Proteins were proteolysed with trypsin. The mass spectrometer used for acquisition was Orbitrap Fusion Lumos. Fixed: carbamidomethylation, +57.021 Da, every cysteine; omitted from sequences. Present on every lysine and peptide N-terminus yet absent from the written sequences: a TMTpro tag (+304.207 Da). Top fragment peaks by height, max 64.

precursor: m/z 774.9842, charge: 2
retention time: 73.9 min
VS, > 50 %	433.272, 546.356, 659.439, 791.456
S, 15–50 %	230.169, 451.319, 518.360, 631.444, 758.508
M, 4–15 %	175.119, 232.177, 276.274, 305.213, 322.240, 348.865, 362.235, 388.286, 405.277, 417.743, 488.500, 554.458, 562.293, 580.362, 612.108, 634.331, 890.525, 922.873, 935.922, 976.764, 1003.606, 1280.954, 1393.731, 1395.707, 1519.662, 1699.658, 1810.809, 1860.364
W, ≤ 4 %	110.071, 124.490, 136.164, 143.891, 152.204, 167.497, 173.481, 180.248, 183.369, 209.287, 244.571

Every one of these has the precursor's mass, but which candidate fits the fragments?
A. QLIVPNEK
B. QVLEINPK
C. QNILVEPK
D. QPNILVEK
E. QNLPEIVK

Option A. Series b and y, matched ions: 9 for A, 2 for B, 2 for C, 3 for D and 2 for E.

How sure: confident
Identified fragments: 305.213 [whole tag] | 405.277 [a1] | 433.272 [b1] | 451.319 [y1] | 518.360 [a2] | 546.356 [b2] | 580.362 [y2] | 631.444 [a3] | 659.439 [b3] | 758.508 [b4] | 791.456 [y4] | 890.525 [y5] | 1003.606 [y6]